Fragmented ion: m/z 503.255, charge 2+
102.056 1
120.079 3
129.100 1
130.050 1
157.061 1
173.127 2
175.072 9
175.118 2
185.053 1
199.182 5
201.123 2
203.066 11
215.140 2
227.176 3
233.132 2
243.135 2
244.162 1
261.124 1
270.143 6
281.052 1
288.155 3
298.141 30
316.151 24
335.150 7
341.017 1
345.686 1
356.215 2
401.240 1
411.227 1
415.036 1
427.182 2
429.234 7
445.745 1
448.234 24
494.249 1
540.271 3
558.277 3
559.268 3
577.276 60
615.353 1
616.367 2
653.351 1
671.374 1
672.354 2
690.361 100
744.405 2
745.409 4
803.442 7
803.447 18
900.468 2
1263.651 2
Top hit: DSILELC(cam)R 0.99
Formula: C41H72N12O15S | Calculated monoisotopic mass: 1004.4961 Da | Matched intensity: 89% | Bond coverage: 7 of 7 | Measured neutral mass: 1004.495 Da | Stretches of unproven order: none
Fragment assignments: y1 (175.118), y2 (335.150), y3 (448.234), y4 (577.276), y5 (690.361), y5^2 (345.686), y6 (803.447), y7^2 (445.745), b2 (203.066), b3 (316.151), b4 (429.234), b5 (558.277), y4-18 (559.268), y5-18 (672.354), b2-18 (185.053), b3-18 (298.141), b4-18 (411.227), b5-18 (540.271), b6-18 (653.351), a2 (175.072), a3 (288.155), a4 (401.240), precursor-18^2 (494.249), internal-SI-28 (173.127), internal-IL-28 (199.182), internal-SI (201.123), internal-LE-28 (215.140), internal-IL (227.176), internal-LE (243.135), internal-ILE (356.215), immonium E (102.056)

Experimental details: Conditions of this sample: organism: Schwanniomyces etchellsii; strain: CECT 11406; material: yeast cells. Enzyme: trypsin. Tandem mass spectra were obtained on TripleTOF 6600+.